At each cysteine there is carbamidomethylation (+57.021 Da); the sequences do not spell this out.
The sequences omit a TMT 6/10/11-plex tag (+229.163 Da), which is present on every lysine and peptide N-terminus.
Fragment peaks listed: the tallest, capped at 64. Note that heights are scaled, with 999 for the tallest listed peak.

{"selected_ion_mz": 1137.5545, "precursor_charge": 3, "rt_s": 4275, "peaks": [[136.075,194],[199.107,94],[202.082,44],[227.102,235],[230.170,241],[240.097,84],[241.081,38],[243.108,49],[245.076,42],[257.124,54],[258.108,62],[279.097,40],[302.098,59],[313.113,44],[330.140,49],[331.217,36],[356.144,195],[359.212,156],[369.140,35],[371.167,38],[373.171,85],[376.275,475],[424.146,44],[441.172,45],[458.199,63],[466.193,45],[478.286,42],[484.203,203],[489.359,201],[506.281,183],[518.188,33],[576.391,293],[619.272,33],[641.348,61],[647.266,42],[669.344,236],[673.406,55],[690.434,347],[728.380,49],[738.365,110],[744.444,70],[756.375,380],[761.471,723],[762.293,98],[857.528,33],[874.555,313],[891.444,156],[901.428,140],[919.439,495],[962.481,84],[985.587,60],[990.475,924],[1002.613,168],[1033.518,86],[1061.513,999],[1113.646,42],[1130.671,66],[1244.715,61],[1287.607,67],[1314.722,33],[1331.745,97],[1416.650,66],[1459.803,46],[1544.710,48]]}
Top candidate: EFYSYAAPEEQYDEGASNQQIANSLK
Probability correct: 0.99
Modifications: only the fixed ones | Elemental formula: C145[13C]8H226N34[15N]2O52 | Matched intensity: 96% | Bonds covered: 21 of 25 | Species: Drosophila melanogaster | Measured neutral mass: 3409.642 Da | Residues whose order the peaks leave open: P8-E9, Y12-E14, G15-A16
Fragment ions:
  376.275 y1+
  489.359 y2+
  576.391 y3+
  690.434 y4+
  761.471 y5+
  874.555 y6+
  1002.613 y7+
  1130.671 y8+
  1244.715 y9+
  1331.745 y10+
  1459.803 y12+
  359.212 b1+
  506.281 b2+
  669.344 b3+
  756.375 b4+
  919.439 b5+
  990.475 b6+
  1061.513 b7+
  1287.607 b9+
  1416.650 b10+
  1544.710 b11+
  673.406 y4-NH3+
  744.444 y5-NH3+
  857.528 y6-NH3+
  985.587 y7-NH3+
  1113.646 y8-NH3+
  1314.722 y10-NH3+
  738.365 b4-H2O+
  901.428 b5-H2O+
  331.217 a1+
  478.286 a2+
  641.348 a3+
  728.380 a4+
  891.444 a5+
  962.481 a6+
  1033.518 a7+
  199.107 PE-CO internal
  202.082 SN internal
  227.102 PE internal
  240.097 EQ-H2O internal
  243.108 NQ internal
  245.076 DE internal
  257.124 QQ internal
  258.108 EQ internal
  279.097 YD internal
  302.098 DEG internal
  330.140 SNQ internal
  356.144 PEE internal
  371.167 NQQ internal
  458.199 SNQQ internal
  484.203 PEEQ internal
  647.266 PEEQY internal
  762.293 PEEQYD internal
  136.075 Y immonium
  230.170 tag ion

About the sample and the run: Taxon: Drosophila melanogaster. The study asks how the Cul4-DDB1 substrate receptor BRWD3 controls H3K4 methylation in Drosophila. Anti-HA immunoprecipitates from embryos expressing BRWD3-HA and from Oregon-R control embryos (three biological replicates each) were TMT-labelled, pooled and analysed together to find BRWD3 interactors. Sample conditions: material: embryos; time: 18-24 h after egg laying; extract: anti-HA immunoprecipitation; mixed conditions: BRWD3-HA IP and Oregon-R control IP, 3 replicates each. Proteolytic enzyme: trypsin. Spectra from Orbitrap Fusion, fragmentation method HCD.